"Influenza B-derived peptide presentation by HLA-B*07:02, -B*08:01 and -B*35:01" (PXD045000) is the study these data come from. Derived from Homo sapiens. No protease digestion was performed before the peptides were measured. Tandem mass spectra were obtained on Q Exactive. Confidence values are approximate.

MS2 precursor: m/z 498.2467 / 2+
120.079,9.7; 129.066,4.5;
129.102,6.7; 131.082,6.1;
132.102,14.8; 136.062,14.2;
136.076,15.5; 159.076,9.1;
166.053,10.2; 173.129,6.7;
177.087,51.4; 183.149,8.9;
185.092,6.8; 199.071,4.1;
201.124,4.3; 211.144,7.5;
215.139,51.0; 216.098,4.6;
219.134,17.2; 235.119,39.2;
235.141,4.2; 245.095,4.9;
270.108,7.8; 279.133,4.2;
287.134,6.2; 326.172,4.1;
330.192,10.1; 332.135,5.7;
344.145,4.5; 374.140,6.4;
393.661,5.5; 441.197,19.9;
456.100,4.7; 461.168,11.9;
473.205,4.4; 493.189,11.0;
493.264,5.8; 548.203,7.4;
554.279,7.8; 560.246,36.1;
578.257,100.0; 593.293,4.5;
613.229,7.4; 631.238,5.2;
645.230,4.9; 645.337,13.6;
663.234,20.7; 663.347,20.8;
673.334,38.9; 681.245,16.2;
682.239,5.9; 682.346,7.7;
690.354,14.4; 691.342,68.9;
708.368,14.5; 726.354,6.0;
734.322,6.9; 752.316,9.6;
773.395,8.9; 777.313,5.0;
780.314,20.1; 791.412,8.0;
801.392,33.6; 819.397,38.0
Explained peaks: 177.09 [y(2)], 235.12 [b(2)], 578.26 [b(5)], 691.34 [b(6)], 819.40 [b(7)], 159.08 [y(2)-H2O], 287.13 [y(3)-H2O], 330.19 [b(3)-H2O], 560.25 [b(5)-H2O], 673.33 [b(6)-H2O], 801.39 [b(7)-H2O], 663.35 [a(6)], 183.15 [int(PI-CO)], 211.14 [int(PI)], 216.10 [int(QS)], 326.17 [int(PID)], 344.15 [int(IDD)], 441.20 [int(PIDD)], 554.28 [int(PIDDL)], 682.35 [int(PIDDLQ)]
Interpretation: HPIDDLQSA - firm, 99%
Molecular formula: C42H66N12O16; Cleavages seen: 4 of 8; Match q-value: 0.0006; Organism: Homo sapiens